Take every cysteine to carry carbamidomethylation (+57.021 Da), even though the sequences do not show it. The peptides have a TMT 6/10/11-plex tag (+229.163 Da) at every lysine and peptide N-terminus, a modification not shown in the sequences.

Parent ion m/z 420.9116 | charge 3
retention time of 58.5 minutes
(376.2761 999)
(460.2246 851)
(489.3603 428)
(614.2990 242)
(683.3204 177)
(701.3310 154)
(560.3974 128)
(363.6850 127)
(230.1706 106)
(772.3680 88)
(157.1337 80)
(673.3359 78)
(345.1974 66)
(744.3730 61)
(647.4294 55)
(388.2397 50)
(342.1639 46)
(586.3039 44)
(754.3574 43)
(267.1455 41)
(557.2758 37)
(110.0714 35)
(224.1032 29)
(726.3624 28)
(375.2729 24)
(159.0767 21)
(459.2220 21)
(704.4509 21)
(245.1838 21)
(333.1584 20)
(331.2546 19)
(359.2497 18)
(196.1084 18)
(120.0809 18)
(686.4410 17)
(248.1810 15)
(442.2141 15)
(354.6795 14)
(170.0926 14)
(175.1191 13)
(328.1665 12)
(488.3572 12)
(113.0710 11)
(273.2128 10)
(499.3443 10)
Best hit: DDPGSAIK
Match probability: 99%
Other candidates: none found
Mods: only the fixed ones
Chemical formula: C49[13C]8H95N11[15N]2O18
Bonds covered: 7 of 7
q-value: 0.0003
Source protein: Large ribosomal subunit protein uL10 (rplJ, Q31QK5)
Location: 88-95
Residues whose order the peaks leave open: none
Ion assignments:
(376.2761 999) <y1>
(460.2246 851) <b2>
(489.3603 428) <y2>
(614.2990 242) <b4>
(683.3204 177) <b5-18>
(701.3310 154) <b5>
(560.3974 128) <y3>
(363.6850 127) <unassigned>
(230.1706 106) <tag ion>
(772.3680 88) <b6>
(157.1337 80) <unassigned>
(673.3359 78) <a5>
(345.1974 66) <b1>
(744.3730 61) <a6>
(647.4294 55) <y4>
(388.2397 50) <unassigned>
(342.1639 46) <unassigned>
(586.3039 44) <a4>
(754.3574 43) <b6-18>
(267.1455 41) <unassigned>
(557.2758 37) <b3>
(110.0714 35) <unassigned>
(224.1032 29) <unassigned>
(726.3624 28) <unassigned>
(375.2729 24) <unassigned>
(159.0767 21) <internal SA>
(459.2220 21) <unassigned>
(704.4509 21) <y5>
(245.1838 21) <y2(2+)>
(333.1584 20) <unassigned>
(331.2546 19) <unassigned>
(359.2497 18) <y1-17>
(196.1084 18) <unassigned>
(120.0809 18) <unassigned>
(686.4410 17) <y5-18>
(248.1810 15) <unassigned>
(442.2141 15) <b2-18>
(354.6795 14) <unassigned>
(170.0926 14) <unassigned>
(175.1191 13) <unassigned>
(328.1665 12) <unassigned>
(488.3572 12) <unassigned>
(113.0710 11) <unassigned>
(273.2128 10) <unassigned>
(499.3443 10) <unassigned>

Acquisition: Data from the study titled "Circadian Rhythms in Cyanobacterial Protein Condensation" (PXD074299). Species sampled: Synechococcus elongatus PCC 7942 = FACHB-805. Sample details: strain: PCC 7942; time: dawn; extract: insoluble pellet fraction. Digestion of the proteins employed trypsin. Mass spectrometer Orbitrap Fusion Lumos, fragmentation HCD.